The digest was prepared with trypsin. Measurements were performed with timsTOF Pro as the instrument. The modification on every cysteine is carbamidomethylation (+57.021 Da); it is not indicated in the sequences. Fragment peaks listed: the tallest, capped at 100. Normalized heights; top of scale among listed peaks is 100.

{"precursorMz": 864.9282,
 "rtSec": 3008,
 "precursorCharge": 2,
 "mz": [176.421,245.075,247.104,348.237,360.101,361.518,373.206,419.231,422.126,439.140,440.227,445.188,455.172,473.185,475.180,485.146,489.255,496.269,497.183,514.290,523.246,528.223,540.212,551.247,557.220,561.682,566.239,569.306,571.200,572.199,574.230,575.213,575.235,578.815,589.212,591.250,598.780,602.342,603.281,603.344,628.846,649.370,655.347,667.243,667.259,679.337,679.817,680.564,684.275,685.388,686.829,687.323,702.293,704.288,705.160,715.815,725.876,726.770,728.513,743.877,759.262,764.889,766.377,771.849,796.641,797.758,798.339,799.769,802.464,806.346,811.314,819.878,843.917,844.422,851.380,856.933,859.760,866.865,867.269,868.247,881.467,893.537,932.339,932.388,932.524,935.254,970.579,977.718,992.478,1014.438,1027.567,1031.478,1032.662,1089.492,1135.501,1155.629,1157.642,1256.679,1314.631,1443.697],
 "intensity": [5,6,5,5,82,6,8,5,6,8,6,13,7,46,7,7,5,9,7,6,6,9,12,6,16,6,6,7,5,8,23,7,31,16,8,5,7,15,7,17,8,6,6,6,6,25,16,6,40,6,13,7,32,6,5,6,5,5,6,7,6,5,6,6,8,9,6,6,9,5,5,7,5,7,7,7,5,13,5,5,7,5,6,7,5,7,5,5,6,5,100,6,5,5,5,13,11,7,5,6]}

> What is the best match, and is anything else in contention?
DEDITQPQSILAAAEK (secure)

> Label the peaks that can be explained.
- b(2), 245.075
- b(3), 360.101
- a(4), 445.188
- b(4)-18, 455.172
- b(4), 473.185
- y(5), 489.255
- y(10)^2, 514.290
- y(11)-18^2, 569.306
- b(5), 574.230
- y(6), 602.342
- y(12)^2, 628.846
- b(6)-18, 684.275
- y(13)^2, 685.388
- b(6), 702.293
- y(8), 802.464
- b(9), 1014.438
- y(10), 1027.567
- y(11), 1155.629
- y(12), 1256.679

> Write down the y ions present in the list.
y5, y6, y8, y10, y11, y12 and y13.